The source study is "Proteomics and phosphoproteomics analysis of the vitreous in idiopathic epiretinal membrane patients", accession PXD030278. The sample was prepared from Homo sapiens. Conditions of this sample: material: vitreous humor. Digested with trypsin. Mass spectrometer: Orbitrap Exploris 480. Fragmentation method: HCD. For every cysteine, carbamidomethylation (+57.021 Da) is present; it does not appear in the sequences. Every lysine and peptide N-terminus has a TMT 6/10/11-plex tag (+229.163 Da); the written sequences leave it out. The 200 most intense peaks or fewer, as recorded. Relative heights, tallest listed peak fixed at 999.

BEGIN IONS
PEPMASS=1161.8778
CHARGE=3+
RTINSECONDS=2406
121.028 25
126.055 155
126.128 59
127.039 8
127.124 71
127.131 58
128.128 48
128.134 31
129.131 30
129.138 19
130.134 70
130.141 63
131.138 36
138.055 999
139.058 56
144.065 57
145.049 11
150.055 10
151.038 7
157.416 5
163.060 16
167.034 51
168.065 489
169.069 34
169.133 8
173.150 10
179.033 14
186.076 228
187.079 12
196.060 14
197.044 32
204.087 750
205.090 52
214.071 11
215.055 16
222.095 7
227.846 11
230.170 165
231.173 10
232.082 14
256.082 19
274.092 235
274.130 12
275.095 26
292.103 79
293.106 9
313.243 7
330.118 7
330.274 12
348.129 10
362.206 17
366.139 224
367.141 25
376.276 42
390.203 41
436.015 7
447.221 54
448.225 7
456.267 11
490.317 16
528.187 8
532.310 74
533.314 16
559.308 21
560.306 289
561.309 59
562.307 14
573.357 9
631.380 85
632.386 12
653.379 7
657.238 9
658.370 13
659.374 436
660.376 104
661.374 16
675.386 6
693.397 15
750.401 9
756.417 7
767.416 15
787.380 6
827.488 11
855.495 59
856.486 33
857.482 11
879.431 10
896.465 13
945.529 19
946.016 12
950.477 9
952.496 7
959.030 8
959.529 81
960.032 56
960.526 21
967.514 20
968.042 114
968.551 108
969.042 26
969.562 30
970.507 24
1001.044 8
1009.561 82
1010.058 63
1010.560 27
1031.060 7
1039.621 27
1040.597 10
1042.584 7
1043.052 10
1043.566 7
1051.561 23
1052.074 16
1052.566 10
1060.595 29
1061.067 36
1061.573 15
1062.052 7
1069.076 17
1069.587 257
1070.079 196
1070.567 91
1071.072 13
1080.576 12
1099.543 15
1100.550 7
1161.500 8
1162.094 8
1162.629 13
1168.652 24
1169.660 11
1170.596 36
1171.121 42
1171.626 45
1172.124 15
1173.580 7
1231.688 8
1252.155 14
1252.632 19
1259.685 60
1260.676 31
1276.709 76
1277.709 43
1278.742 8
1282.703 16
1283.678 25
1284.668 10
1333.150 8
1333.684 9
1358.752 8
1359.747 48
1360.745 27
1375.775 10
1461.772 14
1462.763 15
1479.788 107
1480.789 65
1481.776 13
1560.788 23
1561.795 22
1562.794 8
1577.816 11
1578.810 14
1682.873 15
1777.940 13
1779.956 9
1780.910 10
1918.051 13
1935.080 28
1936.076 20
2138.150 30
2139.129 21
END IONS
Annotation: 376.276: y1 +K, 490.317: y2 +N, 767.416: y4 +NY, 896.465: y5 +E, 967.514: y6 +A, 1080.576: y7 +L, 1276.709: y9 +PV, 390.203: b1 +C, 447.221: b2 +G, 560.306: b3 +L, 659.374: b4 +V, 855.495: b6 +PV, 1039.621: b8 +LA, 1168.652: b9 +E, 1282.703: b10 +N, 1259.685: y9-NH3, 362.206: a1, 532.310: a3, 631.380: a4, 138.055: HexNAc fragment, 144.065: HexNAc fragment, 168.065: HexNAc-2H2O, 186.076: HexNAc-H2O, 204.087: HexNAc, 274.092: NeuAc-H2O, 292.103: NeuAc, 366.139: HexHexNAc, 968.042: Y0++, 1069.587: Y1++, 1171.121: Y2++, 1252.155: Y3++, 1935.080: Y0, 2138.150: Y1, 230.170: whole tag, 126.128: reporter, 127.124: reporter, 127.131: reporter, 128.128: reporter, 128.134: reporter, 129.131: reporter, 129.138: reporter, 130.134: reporter, 130.141: reporter, 131.138: reporter, 139.058: HexNAc fragment 13C, 169.069: HexNAc-2H2O 13C, 187.079: HexNAc-H2O 13C, 205.090: HexNAc 13C, 231.173: whole tag 13C, 275.095: NeuAc-H2O 13C, 293.106: NeuAc 13C, 367.141: HexHexNAc 13C, 448.225: b2 13C, 533.314: a3 13C, 561.309: b3 13C, 632.386: a4 13C, 660.376: b4 13C, 661.374: b4 13C2, 968.551: Y0++ 13C, 1169.660: b9 13C, 1171.626: Y2++ 13C, 1172.124: Y2++ 13C2, 1277.709: y9 13C, 1936.076: Y0 13C
Peptide call: CGLVPVLAENYN(+1548.54)K 90%
Modifications: an N-glycan of composition HexNAc3Hex4NeuAc1 on N12 | Formula: C140[13C]8H241N23[15N]2O67S | Calculated mass: 3482.6149 Da | Precursor mass error: -1.0 ppm | Backbone bonds with an ion: 11 of 12 | Measured neutral mass: 3482.612 Da | Stretches of unproven order: P5-V6